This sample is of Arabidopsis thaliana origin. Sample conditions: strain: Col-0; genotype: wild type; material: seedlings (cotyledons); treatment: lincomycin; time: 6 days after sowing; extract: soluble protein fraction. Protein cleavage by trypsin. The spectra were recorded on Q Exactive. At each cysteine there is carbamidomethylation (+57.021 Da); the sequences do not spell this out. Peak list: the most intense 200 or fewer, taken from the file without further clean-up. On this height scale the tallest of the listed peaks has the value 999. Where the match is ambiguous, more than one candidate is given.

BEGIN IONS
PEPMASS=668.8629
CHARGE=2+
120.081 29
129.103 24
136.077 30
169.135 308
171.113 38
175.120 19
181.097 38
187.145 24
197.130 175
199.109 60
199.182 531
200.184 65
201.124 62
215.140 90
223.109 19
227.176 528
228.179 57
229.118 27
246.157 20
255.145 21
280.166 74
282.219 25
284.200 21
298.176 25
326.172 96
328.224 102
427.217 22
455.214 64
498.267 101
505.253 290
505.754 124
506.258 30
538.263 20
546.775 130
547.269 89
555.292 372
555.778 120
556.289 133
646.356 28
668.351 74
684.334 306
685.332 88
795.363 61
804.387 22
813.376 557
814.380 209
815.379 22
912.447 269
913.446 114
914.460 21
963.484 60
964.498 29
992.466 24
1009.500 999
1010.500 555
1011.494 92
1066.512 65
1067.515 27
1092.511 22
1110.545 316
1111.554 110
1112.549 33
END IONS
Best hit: LLTPVEEGPT(+27.99)PR, 0.85
Mods: formylation on T10; Chemical formula: C59H97N15O20; Theoretical neutral mass: 1335.7034 Da; Share of listed intensity explained: 91%; Bond coverage: 8 of 11; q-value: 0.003; Observed mass: 1335.711 Da; Order not shown by the fragments: P9-P11
Fragment ions:
| m/z | ion |
|---|---|
| 175.120 | y1 |
| 498.267 | y4 |
| 555.292 | y5 |
| 684.334 | y6 |
| 813.376 | y7 |
| 912.447 | y8 |
| 1009.500 | y9 |
| 505.253 | y9 2+ |
| 1110.545 | y10 |
| 555.778 | y10 2+ |
| 227.176 | b2 |
| 328.224 | b3 |
| 255.145 | y2-NH3 |
| 538.263 | y5-NH3 |
| 795.363 | y7-H2O |
| 992.466 | y9-NH3 |
| 546.775 | y10-H2O 2+ |
| 547.269 | y10-NH3 2+ |
| 199.182 | a2 |
| 169.135 | int(PV-CO) |
| 171.113 | int(TP-CO) |
| 181.097 | int(TP-H2O) |
| 187.145 | int(LT-CO) |
| 197.130 | int(PV) |
| 199.109 | int(TP) |
| 201.124 | int(VE-CO) |
| 215.140 | int(LT) |
| 229.118 | int(VE) |
| 280.166 | int(TPV-H2O) |
| 298.176 | int(TPV) |
| 326.172 | int(PVE) |
| 427.217 | int(TPVE) |
| 455.214 | int(PVEE) |
| 200.184 | a2 13C |
| 228.179 | b2 13C |
| 505.754 | y9 2+ 13C |
| 506.258 | y9 2+ 13C2 |
| 685.332 | y6 13C |
| 814.380 | y7 13C |
| 815.379 | y7 13C2 |
| 913.446 | y8 13C |
| 1010.500 | y9 13C |
| 1111.554 | y10 13C |
| 1112.549 | y10 13C2 |